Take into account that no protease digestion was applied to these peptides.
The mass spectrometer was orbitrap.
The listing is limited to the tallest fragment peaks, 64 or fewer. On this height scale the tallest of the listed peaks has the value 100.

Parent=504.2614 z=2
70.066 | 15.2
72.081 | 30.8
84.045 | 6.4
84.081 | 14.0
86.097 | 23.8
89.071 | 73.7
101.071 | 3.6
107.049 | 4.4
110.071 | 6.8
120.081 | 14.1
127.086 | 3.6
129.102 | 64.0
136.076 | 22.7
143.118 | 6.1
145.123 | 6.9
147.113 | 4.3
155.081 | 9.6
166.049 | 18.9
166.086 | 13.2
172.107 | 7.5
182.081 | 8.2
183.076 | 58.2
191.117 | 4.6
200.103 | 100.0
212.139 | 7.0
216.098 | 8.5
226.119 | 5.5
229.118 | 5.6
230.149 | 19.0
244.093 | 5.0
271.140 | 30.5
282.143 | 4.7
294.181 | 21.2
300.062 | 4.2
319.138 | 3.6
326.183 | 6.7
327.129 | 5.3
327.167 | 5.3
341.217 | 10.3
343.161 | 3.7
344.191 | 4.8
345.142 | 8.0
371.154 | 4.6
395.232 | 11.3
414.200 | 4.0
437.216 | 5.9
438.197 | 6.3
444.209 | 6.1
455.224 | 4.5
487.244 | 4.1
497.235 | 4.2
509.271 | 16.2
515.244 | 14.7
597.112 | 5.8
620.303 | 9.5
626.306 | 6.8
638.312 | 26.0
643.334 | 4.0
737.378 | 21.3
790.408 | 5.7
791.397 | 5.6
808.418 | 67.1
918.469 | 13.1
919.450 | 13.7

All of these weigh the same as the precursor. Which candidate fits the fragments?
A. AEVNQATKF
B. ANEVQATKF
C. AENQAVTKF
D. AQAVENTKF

The answer is D, AQAVENTKF.

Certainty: near certain
Fragment matches: imm. V (72.081), imm. E-H2O (84.045), imm. K-NH3 (84.081), imm. Q (101.071), imm. F (120.081), y1 (166.086), a2 (172.107), b2-NH3 (183.076), b2 (200.103), int. TK-H2O (212.139), int. NT (216.098), int. VE (229.118), int. TK (230.149), int. EN (244.093), b3 (271.140), y2 (294.181), int. NTK-H2O (326.183), int. ENT-H2O (327.129), int. VEN (343.161), int. NTK (344.191), int. ENT (345.142), y3 (395.232), int. AVEN (414.200), int. VENT (444.209), y4 (509.271), y5-H2O (620.303), y5 (638.312), y6 (737.378), y7-H2O (790.408), y7-NH3 (791.397), y7 (808.418), y8-H2O (918.469), y8-NH3 (919.450)